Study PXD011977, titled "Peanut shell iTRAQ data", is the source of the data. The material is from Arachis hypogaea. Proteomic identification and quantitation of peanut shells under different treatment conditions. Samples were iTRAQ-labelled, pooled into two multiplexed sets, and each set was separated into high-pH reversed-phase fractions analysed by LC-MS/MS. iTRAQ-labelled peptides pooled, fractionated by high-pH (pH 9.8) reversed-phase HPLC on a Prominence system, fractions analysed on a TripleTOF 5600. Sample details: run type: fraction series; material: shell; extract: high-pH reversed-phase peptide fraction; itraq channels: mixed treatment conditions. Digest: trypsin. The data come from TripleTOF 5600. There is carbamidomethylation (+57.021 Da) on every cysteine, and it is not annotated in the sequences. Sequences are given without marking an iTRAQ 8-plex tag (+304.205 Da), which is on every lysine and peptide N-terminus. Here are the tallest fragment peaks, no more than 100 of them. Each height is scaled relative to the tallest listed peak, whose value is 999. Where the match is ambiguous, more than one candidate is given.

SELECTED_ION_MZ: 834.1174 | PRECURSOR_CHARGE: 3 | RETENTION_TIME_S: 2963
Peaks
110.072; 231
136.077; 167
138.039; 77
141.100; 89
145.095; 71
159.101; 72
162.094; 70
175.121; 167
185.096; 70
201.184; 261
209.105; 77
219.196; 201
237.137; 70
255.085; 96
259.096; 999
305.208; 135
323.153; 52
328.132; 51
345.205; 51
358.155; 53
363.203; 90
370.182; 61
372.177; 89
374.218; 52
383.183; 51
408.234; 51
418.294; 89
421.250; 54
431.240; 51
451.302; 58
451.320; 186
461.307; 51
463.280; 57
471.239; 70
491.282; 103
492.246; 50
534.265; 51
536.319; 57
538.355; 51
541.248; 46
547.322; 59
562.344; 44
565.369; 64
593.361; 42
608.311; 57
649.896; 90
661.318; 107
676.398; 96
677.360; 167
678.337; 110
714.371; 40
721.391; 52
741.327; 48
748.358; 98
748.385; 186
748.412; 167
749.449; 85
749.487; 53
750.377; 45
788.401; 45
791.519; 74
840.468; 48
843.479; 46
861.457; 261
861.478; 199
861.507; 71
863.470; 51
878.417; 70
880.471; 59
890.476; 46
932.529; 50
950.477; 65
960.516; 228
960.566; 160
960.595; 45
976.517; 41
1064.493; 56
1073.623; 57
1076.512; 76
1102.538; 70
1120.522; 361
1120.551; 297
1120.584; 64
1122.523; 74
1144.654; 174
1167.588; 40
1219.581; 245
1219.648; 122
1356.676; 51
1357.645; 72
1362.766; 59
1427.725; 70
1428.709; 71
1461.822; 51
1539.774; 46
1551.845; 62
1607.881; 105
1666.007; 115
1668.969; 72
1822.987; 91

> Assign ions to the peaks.
110.072 immonium H, 175.121 y_1, 363.203 y_3, 492.246 y_4, 677.360 b_3, 678.337 y_5, 714.371 y_13^2+, 748.385 b_4, 843.479 b_5-H2O, 861.478 b_5, 960.566 b_6, 1073.623 b_7, 1102.538 y_10-H2O, 1120.551 y_10, 1144.654 b_8, 1356.676 y_12, 1362.766 b_10-H2O, 1427.725 y_13, 1551.845 b_12, 1822.987 b_15

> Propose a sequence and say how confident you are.
WADALVIAHVGNASLWESTR
Chance of being right: 0.99

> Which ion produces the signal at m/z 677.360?
m/z 677.360 = b_3; the first 3 residues (WAD), charge 1+.

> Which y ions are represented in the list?
y1, y3, y4, y5, y10, y12 and y13.

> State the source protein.
Sec16 Sec23-binding domain-containing protein (Ahy_A03g016018, A0A445E1Z9), residues 588 to 607 (not unique: other genes encoding it, 1).